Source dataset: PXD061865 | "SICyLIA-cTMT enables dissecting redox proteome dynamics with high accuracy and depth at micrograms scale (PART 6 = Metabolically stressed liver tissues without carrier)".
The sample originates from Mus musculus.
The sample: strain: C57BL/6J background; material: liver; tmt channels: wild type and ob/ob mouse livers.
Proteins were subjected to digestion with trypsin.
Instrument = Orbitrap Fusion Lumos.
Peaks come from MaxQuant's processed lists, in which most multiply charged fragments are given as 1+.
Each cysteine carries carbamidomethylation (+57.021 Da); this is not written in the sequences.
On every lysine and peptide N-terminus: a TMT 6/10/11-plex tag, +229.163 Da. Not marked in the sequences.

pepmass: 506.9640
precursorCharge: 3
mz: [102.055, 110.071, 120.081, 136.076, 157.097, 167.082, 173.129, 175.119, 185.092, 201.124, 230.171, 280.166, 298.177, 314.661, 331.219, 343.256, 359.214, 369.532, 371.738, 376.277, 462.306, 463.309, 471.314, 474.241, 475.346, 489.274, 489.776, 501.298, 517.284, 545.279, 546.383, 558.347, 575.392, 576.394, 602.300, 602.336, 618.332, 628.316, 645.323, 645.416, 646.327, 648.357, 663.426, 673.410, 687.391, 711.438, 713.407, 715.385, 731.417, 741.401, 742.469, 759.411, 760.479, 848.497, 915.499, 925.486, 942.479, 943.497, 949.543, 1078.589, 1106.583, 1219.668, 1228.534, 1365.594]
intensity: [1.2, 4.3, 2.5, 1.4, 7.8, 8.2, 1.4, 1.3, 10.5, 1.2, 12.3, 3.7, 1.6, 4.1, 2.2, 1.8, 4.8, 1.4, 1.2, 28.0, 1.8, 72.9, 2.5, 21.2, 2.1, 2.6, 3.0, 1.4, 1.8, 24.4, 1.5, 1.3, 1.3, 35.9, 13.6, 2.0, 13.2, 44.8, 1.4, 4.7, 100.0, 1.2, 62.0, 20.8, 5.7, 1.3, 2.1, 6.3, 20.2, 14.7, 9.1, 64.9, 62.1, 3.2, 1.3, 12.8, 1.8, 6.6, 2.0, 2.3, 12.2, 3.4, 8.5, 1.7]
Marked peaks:
646.327 → b4
463.309 → y2
759.411 → b5
760.479 → y5
663.426 → y4
628.316 → b4-H2O
576.394 → y3
376.277 → y1
545.279 → b3
474.241 → b2
731.417 → a5
741.401 → b5-H2O
618.332 → a4
925.486 → b7-H2O
230.171 → intact tag
185.092 → int. PS
742.469 → y5-H2O
167.082 → int. PS-H2O
157.097 → int. PS-CO
943.497 → b7
359.214 → b1
645.416 → y4-H2O
280.166 → int. LPS-H2O
331.219 → a1
517.284 → a3
298.177 → int. LPS
173.129 → int. SL-CO
915.499 → a7
201.124 → int. SL
102.055 → Imm-E
371.738 → y5-H2O^2
Hits: {"EDATLPSLSK": "confident"}
Modifications: only the fixed ones; Bonds covered: 9 of 9; Source protein: Rho GTPase-activating protein 35 (Arhgap35, Q91YM2); Location: 999-1008; Species: Mus musculus; Neutral mass: 1517.870 Da; Residues the ladder does not order: none